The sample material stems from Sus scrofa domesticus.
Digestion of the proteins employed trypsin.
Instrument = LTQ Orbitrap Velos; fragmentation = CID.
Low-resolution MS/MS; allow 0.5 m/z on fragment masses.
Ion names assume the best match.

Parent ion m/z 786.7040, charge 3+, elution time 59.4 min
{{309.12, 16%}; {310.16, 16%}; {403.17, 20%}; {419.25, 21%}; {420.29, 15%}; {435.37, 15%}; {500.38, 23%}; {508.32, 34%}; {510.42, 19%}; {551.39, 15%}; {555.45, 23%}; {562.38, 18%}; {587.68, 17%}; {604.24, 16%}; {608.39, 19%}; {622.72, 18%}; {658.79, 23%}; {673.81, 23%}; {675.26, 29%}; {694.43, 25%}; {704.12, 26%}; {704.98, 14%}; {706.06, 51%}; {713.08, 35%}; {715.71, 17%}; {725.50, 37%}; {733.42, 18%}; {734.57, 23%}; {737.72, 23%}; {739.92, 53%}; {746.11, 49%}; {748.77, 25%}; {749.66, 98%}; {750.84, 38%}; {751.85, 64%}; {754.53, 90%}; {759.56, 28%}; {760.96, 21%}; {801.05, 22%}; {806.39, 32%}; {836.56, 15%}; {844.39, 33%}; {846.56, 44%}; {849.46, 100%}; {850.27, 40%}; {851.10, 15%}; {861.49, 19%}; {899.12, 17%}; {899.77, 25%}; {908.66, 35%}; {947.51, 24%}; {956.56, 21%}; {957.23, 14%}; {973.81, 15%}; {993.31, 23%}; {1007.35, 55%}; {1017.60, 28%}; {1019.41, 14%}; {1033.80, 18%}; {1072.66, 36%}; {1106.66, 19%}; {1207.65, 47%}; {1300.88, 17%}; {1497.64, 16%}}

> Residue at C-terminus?
R (arginine).

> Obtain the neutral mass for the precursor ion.
2357.090 Da; that is (m/z − 1.00728) times 3.

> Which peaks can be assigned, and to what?
y(12) 2+: 706.06
y(13) +S: 1497.64
y(13) 2+: 749.66
y(14) 2+ +L: 806.39
y(15) 2+ +S: 849.46
y(16) 2+ +V: 899.12
y(17) 2+ +D: 956.56
y(18) 2+ +T: 1007.35
b(5): 562.38
b(8) +VSL: 861.49
y(17)-H2O 2+: 947.51
b(13)-H2O 2+: 713.08
a(4): 419.25

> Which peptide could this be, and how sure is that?
[Acetyl]-STDTDVSLSSYDEDQGSKLIR (99%)